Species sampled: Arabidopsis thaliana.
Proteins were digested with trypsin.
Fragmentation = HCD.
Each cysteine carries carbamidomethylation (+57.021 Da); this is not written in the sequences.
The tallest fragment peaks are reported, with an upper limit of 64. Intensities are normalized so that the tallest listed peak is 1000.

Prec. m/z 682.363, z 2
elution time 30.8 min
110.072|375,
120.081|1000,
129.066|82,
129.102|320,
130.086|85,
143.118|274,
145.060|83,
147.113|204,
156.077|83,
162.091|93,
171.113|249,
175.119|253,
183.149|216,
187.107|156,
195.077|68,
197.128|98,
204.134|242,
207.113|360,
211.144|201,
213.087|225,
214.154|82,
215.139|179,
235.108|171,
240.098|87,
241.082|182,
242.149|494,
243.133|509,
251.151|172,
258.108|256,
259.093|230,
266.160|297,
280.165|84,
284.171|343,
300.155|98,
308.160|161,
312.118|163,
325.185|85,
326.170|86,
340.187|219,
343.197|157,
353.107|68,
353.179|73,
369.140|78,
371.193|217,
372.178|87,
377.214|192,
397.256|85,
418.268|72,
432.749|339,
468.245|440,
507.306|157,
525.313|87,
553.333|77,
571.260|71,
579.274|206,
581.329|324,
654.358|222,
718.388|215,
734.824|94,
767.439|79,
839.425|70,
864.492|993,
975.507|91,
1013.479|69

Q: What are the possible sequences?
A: AGLEEPLEQIHK (confident, 99%)

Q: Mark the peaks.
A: 147.113 -> y1, 284.171 -> y2, 397.256 -> y3, 525.313 -> y4, 654.358 -> y5, 767.439 -> y6, 864.492 -> y7, 432.749 -> y7^2, 129.066 -> b2, 242.149 -> b3, 371.193 -> b4, 129.102 -> y1-H2O, 130.086 -> y1-NH3, 266.160 -> y2-H2O, 507.306 -> y4-H2O, 353.179 -> b4-H2O, 579.274 -> b6-H2O, 214.154 -> a3, 343.197 -> a4, 300.155 -> int GLE, 340.187 -> int EPL, 372.178 -> int LEE, 468.245 -> int PLEQ, 581.329 -> int PLEQI, 718.388 -> int PLEQIH, 110.072 -> imm H

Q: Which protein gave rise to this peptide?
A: Small ribosomal subunit protein uS10z/uS10x (RPS20A, P49200), residues 13 to 24 (shared; other genes: 2).

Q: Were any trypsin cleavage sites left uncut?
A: No site was missed.

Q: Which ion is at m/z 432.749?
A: m/z 432.749 is identified as y7^2, representing the last 7 residues (PLEQIHK), charge 2+.

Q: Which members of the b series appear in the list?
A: b2, b3 and b4.